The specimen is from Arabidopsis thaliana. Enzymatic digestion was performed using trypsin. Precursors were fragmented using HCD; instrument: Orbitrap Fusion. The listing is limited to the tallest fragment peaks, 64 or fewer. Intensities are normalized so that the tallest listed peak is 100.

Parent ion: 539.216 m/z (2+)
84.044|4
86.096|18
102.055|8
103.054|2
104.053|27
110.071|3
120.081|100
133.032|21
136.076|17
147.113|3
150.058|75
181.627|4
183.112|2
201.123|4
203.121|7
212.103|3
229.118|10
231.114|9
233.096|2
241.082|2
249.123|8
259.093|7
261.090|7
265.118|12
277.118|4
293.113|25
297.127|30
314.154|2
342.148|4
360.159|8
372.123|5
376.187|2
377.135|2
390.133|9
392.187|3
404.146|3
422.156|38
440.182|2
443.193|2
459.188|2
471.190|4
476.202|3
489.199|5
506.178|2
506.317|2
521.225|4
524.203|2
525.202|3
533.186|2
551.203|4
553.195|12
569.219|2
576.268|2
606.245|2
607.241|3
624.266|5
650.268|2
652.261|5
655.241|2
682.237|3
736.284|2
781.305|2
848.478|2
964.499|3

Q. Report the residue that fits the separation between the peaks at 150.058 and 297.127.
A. The residue matching the gap of 147.069 is phenylalanine (F), residue mass 147.068.

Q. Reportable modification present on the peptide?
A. No, none.

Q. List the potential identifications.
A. {"YEEMVEFM": "very strong, 98%"}

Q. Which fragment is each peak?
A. imm F = 120.081 | y1 = 150.058 | b3 = 422.156 | y2 = 297.127 | imm M = 104.053 | b2 = 293.113 | imm Y = 136.076 | b4 = 553.195 | a2 = 265.118 | VE internal = 229.118 | EEM internal = 390.133 | MV internal = 231.114 | EF-CO internal = 249.123 | imm E = 102.055 | EMV internal = 360.159 | EE internal = 259.093 | EM internal = 261.090 | MV-CO internal = 203.121 | EEM-H2O internal = 372.123 | a5 = 624.266 | b5 = 652.261 | EEMV internal = 489.199 | EMV-H2O internal = 342.148 | imm E-H2O = 84.044 | VE-CO internal = 201.123 | EF internal = 277.118 | b3-H2O = 404.146 | a4 = 525.202 | EM-CO internal = 233.096 | EE-H2O internal = 241.082 | b6 = 781.305 | VEF internal = 376.187